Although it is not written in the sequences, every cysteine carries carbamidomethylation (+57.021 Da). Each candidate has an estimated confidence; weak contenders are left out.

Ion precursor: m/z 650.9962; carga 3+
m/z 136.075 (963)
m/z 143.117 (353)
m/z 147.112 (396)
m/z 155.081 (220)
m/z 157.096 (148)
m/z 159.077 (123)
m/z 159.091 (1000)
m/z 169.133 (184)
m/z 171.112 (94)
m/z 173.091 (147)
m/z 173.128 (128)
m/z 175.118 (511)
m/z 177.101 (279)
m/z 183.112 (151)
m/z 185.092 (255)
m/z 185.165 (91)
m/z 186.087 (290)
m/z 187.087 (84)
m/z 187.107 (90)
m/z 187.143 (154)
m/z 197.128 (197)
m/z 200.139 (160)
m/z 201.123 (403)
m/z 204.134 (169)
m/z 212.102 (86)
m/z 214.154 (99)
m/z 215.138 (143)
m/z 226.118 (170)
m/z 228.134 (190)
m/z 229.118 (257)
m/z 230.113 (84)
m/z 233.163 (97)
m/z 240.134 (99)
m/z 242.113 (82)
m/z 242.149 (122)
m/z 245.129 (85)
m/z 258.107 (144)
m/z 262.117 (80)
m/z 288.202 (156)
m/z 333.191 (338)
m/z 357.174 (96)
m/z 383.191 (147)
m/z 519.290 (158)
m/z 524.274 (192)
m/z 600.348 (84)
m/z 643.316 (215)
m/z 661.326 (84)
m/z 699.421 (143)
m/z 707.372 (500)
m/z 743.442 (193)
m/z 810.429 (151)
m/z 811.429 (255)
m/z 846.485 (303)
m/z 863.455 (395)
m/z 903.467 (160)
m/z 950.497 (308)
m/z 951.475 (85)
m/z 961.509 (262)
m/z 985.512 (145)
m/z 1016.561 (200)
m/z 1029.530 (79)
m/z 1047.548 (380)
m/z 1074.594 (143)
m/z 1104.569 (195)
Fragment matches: {"147.112": "y1", "333.191": "y2", "519.290": "y4", "707.372": "y6", "863.455": "y8", "950.497": "y9", "1047.548": "y10", "524.274": "y10++", "1104.569": "y11", "230.113": "b2", "661.326": "b6", "1029.530": "y10-H2O", "212.102": "b2-H2O", "383.191": "b4-NH3", "643.316": "b6-H2O", "242.113": "internal GPS", "159.091": "Imm-W"}
ID: QTIGFNWGPSGVSTSVWK [confident]
Calculated monoisotopic mass: 1949.9636 Da; Error: +1.6 ppm; From protein: Nitrate reductase (Q5EZ46)

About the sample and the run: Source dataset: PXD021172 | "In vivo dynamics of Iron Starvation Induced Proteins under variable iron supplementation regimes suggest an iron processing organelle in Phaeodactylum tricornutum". The sample was prepared from Phaeodactylum tricornutum. Recorded for this sample: material: cells. Digestion protease: trypsin. Note that the instrument was Q Exactive Plus.